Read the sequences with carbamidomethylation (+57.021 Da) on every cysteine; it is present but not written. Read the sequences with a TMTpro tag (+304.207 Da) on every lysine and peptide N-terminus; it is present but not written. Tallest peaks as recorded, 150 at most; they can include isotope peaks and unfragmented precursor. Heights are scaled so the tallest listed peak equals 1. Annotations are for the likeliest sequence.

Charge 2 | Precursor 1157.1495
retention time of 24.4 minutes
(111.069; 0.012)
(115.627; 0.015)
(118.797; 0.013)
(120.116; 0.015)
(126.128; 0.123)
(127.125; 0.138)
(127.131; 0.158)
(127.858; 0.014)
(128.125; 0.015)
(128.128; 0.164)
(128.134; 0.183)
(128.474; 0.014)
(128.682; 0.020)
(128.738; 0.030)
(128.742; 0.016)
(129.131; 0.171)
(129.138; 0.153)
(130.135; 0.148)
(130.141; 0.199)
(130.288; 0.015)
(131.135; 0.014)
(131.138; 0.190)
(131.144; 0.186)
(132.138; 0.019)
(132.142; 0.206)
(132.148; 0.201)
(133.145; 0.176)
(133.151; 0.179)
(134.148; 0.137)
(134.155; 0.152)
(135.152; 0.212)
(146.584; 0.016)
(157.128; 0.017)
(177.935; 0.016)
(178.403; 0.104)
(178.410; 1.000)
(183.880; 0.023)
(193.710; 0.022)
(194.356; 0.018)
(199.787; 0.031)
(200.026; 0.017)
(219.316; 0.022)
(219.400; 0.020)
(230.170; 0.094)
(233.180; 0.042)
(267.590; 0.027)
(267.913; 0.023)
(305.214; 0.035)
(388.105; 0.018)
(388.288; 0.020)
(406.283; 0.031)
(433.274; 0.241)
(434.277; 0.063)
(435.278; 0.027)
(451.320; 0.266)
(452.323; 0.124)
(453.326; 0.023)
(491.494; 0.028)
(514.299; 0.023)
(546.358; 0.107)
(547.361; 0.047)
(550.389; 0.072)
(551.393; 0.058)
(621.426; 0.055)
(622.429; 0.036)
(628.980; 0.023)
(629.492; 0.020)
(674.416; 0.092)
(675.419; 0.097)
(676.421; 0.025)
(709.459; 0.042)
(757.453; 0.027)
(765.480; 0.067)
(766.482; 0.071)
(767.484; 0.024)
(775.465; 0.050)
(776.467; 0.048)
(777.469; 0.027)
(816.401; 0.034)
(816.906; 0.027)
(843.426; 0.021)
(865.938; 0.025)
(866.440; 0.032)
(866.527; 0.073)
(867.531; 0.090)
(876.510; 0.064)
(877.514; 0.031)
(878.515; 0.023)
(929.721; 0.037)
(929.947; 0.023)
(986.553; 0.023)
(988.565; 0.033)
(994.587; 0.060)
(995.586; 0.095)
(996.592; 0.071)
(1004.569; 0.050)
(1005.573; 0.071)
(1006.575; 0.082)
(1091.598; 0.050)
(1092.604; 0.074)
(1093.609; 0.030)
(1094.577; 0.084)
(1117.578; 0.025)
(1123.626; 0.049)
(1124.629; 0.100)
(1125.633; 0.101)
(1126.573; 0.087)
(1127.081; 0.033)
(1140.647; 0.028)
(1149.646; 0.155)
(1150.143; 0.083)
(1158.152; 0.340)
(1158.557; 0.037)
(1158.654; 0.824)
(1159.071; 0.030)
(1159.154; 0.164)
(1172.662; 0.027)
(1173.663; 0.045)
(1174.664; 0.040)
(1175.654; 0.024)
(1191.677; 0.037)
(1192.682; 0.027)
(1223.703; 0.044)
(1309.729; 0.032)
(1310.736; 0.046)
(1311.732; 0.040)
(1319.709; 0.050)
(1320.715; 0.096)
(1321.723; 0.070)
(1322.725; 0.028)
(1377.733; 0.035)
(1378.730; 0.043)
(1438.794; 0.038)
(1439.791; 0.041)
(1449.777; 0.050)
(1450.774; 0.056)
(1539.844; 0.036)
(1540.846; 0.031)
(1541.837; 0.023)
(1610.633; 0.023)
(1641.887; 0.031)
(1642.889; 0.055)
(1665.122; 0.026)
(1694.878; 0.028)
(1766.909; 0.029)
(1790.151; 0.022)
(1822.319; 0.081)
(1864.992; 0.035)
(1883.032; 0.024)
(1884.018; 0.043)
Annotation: 451.320 y_1, 433.274 b_1, 135.152 tag reporter, 132.142 tag reporter, 132.148 tag reporter, 130.141 tag reporter, 131.138 tag reporter, 131.144 tag reporter, 128.134 tag reporter, 133.151 tag reporter, 133.145 tag reporter, 129.131 tag reporter, 128.128 tag reporter, 127.131 tag reporter, 129.138 tag reporter, 134.155 tag reporter, 130.135 tag reporter, 127.125 tag reporter, 134.148 tag reporter, 452.323 y_1+i, 126.128 tag reporter, 546.358 b_2, 674.416 b_3, 866.527 y_6, 550.389 y_2, 765.480 y_5, 876.510 b_5, 434.277 b_1+i, 994.587 y_8, 621.426 y_3, 1004.569 b_6, 1319.709 b_9, 775.465 b_4, 1091.598 b_7, 1123.626 y_9, 776.467 b_4+i, 547.361 b_2+i, 1310.736 y_11+i, 1311.732 y_11+2i, 622.429 y_3+i, 305.214 whole tag, 1309.729 y_11, 877.514 b_5+i, 777.469 b_4+2i, 435.278 b_1+2i, 1172.662 b_8-H2O, 757.453 b_4-H2O, 453.326 y_1+2i, 878.515 b_5+2i, 986.553 b_6-H2O, 132.138 tag reporter, 128.125 tag reporter, 131.135 tag reporter
Putative peptide: QLQTTQSVEGATGSAVK 99%
Mods: only the fixed ones; Formula: C86[13C]14H171N23[15N]4O34; Mass error: +0.5 ppm; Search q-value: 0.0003; Protein match: Ubiquitin-associated protein 2-like (UBAP2L, Q14157); Taxon: Homo sapiens; Peptide ends: one end was not made by the enzyme

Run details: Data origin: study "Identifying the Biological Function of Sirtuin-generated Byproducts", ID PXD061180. The sample was obtained from Homo sapiens. Experimental condition: strain: HCT116; material: cell lysate; extract: soluble fraction after 48-58 °C heat gradient; multiplexed treatments: water control, O-acetyl-ADP-ribose, ADP-ribose, nicotinamide, NAD, AMP (1 mM each). Peptides were produced with trypsin as the protease. Instrument: Orbitrap Fusion Lumos (fragmentation by HCD).